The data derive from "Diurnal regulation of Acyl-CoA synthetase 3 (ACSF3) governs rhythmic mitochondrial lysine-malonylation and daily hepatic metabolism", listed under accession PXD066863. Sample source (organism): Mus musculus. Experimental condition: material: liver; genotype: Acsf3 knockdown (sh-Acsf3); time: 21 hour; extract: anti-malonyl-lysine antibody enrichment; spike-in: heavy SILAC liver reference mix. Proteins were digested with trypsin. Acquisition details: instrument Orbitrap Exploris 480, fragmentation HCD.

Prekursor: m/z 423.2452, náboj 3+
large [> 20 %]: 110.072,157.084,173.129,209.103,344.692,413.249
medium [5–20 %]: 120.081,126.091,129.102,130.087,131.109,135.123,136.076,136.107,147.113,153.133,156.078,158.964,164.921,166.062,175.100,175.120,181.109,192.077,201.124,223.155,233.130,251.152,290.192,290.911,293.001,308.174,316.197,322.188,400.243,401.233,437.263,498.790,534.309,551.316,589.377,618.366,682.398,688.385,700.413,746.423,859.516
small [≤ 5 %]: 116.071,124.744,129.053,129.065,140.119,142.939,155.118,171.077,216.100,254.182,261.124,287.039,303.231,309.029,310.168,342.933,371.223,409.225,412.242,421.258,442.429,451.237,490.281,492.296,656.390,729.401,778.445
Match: TVAHIQTVQHK(+6.02) (prob. 99%)
Formula: C49[13C]6H92N18O16; Monoisotopic mass: 1266.7140 Da; Bond coverage: 7 of 10; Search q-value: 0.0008; Protein match: Long-chain specific acyl-CoA dehydrogenase, mitochondrial (Acadl, P51174); Residues: 323-333; Taxon: Mus musculus; Observed mass: 1266.714 Da
Marked peaks:
y1	153.133
y2	290.192
y5	618.366
y6	746.423
y7	859.516
y8++	498.790
y9++	534.309
b2	201.124
b4	409.225
y1-H2O	135.123
y1-NH3	136.107
y3-H2O	400.243
y6-NH3	729.401
y7-H2O++	421.258
y8-NH3++	490.281
a2	173.129
int. VAH	308.174
int. AHI	322.188
immonium H	110.072